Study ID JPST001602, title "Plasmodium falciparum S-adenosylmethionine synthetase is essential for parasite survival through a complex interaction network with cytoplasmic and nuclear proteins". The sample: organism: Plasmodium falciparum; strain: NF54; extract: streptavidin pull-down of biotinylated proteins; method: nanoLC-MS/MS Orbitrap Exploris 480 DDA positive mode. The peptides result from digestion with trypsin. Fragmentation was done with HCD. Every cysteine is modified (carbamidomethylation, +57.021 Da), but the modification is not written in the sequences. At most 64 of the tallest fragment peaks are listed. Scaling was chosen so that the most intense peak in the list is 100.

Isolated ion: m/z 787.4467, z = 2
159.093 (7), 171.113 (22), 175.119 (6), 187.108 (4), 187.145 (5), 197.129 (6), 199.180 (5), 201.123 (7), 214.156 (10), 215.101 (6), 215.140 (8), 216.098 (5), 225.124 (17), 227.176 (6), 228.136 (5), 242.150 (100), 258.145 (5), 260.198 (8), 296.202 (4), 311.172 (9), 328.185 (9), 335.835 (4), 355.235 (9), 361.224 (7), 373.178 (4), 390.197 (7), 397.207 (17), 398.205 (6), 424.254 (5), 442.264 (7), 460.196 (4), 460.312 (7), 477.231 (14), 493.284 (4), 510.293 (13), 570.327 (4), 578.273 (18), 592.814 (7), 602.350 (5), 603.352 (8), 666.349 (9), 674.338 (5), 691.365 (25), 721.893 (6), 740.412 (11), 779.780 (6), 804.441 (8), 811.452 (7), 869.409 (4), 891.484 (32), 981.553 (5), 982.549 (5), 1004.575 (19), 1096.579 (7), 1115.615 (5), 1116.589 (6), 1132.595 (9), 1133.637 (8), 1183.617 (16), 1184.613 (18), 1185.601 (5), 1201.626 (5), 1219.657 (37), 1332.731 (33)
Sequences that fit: {"LQISQLSILTSNEK": "99%"}
Chemical formula: C68H120N18O24 | Calculated monoisotopic mass: 1572.8723 Da | Mass error: +4.2 ppm | Matched intensity: 61% | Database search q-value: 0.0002
Annotation:
242.150	b2
1219.657	y11
1332.731	y12
891.484	y8
691.365	y6
1004.575	y9
578.273	y5
225.124	b2-NH3
477.231	y4
214.156	a2
355.235	b3
804.441	y7
215.140	LT internal
201.123	IS internal
390.197	y3
442.264	b4
227.176	IL internal
721.893	y13-H2O++
197.129	LT-H2O internal
1115.615	y10-NH3
216.098	SQ internal
187.145	LT-CO internal
199.180	IL-CO internal
424.254	b4-H2O
1201.626	y11-H2O
258.145	y2-H2O
674.338	y6-NH3
570.327	b5
460.196	y4-NH3
373.178	y3-NH3